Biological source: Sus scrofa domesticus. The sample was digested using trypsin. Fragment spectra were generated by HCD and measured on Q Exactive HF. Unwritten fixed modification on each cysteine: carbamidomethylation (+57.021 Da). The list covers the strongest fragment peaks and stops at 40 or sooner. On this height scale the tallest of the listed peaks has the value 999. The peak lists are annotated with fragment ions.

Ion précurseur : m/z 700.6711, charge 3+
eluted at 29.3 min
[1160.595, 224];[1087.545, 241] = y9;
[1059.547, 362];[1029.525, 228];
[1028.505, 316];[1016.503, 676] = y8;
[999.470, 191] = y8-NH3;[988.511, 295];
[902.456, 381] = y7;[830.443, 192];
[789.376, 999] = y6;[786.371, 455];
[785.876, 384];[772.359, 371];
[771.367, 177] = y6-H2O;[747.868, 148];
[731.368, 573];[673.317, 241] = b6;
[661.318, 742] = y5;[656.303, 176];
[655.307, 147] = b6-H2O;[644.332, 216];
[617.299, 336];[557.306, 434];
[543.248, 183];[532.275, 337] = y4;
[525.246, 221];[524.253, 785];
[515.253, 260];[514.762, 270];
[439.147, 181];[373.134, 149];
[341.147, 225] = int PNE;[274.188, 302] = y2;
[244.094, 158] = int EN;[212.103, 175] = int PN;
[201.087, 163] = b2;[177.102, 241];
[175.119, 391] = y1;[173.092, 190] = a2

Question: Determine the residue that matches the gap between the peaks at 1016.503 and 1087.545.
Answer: Here the gap is 71.042, a match for alanine (A) with its residue mass of 71.037.

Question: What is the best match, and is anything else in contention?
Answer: {"AEKENTPNEANLQEEEVR": "99%"}